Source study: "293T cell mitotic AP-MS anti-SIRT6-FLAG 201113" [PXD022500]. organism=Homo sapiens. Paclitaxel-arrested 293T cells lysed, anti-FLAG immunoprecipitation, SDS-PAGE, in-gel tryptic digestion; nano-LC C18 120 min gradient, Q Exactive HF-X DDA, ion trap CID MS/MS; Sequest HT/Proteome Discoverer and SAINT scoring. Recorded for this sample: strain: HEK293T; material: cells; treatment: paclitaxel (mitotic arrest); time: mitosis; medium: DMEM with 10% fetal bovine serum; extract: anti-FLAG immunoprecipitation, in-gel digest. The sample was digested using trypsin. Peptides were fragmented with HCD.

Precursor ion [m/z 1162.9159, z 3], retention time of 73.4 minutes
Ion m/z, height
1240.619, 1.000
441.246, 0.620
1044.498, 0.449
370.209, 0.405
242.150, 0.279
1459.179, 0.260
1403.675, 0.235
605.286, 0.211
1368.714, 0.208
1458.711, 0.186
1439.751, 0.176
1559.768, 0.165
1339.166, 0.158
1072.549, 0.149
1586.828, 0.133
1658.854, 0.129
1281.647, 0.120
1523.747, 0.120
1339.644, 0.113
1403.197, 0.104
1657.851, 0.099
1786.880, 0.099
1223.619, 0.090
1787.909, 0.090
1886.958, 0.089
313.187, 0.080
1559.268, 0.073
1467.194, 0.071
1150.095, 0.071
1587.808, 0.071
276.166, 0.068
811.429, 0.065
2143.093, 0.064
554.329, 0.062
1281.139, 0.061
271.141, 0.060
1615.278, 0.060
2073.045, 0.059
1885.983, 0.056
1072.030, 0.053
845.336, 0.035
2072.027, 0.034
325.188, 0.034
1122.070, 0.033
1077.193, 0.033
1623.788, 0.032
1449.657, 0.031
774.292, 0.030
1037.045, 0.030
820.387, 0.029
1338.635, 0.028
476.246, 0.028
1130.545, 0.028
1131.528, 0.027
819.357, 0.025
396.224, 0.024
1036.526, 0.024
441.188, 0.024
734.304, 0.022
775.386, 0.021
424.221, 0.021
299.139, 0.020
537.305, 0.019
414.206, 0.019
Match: [Carbamidomethyl]-LAQALQEDDFGVAWVEAFAKPVPQVDEAETR
Match probability: 0.70
Neutral mass: 3485.726 Da
Explained peaks:
b2	242.150
internal AQA	271.141
y2	276.166
internal QAL	313.187
internal VPQ	325.188
b3	370.209
b4-NH3	424.221
b4	441.246
y4	476.246
b5-NH3	537.305
b5	554.329
y5	605.286
b7	811.429
y18^2+	1036.526
y9	1044.498
y19^2+	1072.030
y21^2+	1150.095
y22^2+	1223.619
y11	1240.619
y23^2+	1281.139
y23^2+ 13C	1281.647
y24^2+	1338.635
y12	1368.714
y25^2+	1403.197
y13	1439.751
y26-NH3^2+	1458.711
y26^2+	1467.194
y27^2+	1523.747
y28^2+	1559.268
y28^2+ 13C	1559.768
y14	1586.828
y15	1657.851
y15 13C	1658.854
y16	1786.880
y17	1885.983
y18	2072.027
y18 13C	2073.045
y19	2143.093